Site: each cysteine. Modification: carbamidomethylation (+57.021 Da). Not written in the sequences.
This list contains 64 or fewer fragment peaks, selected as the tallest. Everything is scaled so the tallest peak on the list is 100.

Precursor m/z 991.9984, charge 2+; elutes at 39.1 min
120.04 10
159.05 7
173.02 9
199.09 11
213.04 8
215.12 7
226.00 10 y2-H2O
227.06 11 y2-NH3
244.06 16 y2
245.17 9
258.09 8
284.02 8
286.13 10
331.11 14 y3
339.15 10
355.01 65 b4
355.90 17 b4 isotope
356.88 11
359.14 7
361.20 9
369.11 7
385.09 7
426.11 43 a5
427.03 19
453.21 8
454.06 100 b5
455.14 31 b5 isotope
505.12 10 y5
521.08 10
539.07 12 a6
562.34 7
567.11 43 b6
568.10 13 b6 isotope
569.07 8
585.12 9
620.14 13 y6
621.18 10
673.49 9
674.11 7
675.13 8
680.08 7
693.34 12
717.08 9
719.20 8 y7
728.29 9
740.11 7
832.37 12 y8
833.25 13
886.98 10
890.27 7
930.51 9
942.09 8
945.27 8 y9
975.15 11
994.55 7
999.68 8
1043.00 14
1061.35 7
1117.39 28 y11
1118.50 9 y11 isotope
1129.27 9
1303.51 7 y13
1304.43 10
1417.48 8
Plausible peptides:
#1 [Gln->pyro-Glu]-QAGDVILDAGDILVDSSSPK [99%]
Precursor mass error: -1.1 ppm; Intensity explained: 54%; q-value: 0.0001; Protein: Heat shock factor protein (Hsf, P22813); Protein positions: 413-432; Protein's organism: Drosophila melanogaster; Precursor neutral mass: 1981.982 Da

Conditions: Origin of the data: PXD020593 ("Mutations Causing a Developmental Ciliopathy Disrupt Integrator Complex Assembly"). Organisms in this study: Drosophila melanogaster and Homo sapiens. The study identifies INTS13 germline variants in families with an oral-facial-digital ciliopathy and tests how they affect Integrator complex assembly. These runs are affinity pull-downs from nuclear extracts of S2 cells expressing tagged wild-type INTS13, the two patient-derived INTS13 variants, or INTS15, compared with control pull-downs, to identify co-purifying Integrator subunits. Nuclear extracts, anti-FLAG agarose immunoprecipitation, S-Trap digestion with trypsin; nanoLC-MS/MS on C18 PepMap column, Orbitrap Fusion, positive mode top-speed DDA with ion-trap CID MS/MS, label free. Sample conditions: strain: S2. Protein cleavage by trypsin. Instrument = Orbitrap Fusion. Fragment masses are of low resolution, good to about 0.5 m/z.